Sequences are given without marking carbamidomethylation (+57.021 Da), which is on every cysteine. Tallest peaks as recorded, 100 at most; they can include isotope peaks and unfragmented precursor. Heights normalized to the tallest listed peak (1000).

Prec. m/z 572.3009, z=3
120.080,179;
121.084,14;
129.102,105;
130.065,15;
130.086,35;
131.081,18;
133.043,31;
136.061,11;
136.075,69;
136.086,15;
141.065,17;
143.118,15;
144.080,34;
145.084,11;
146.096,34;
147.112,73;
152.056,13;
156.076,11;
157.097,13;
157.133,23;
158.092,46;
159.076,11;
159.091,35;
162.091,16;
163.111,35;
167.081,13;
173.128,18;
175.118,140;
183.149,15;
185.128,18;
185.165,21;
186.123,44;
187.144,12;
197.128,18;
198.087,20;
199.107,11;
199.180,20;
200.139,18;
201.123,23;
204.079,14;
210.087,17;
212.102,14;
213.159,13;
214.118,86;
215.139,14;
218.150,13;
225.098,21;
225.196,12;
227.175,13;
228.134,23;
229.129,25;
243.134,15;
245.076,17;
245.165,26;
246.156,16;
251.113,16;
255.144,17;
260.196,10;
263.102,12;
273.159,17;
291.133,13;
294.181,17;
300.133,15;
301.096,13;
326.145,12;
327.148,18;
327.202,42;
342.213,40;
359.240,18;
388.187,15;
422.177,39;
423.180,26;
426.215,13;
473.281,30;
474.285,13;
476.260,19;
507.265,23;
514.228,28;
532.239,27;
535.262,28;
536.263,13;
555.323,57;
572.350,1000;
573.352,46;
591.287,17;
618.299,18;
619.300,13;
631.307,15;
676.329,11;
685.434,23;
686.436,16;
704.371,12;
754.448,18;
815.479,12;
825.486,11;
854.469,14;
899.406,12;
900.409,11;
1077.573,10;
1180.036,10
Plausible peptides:
* [+26.0157]-VFDSGVMVIELQSHK	more likely than not
Observed mass: 1713.881 Da
Assignments: 120.080 is immonium F, 121.084 is immonium F isotope, 129.102 is y1-18, 130.086 is y1-17, 147.112 is y1, 245.165 is a2, 273.159 is b2, 388.187 is b3, 514.228 is b5-18, 532.239 is b5, 631.307 is b6, 854.469 is y7

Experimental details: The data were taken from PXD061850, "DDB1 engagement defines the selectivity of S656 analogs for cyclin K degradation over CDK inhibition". Taxon: Homo sapiens. The study characterises S656, a molecular glue degrader that drives CRL4-dependent degradation of cyclin K, found in a phenotypic screen of primary acute myeloid leukemia specimens. Whole-proteome mass spectrometry compared OCI-AML5 cells treated for 5 hours with 8 µM S656 or DMSO vehicle in biological triplicate. Recorded for this sample: strain: OCI-AML5; material: cells. Proteins were subjected to digestion with trypsin. For these measurements the instrument was Q Exactive HF and fragmentation was done by HCD.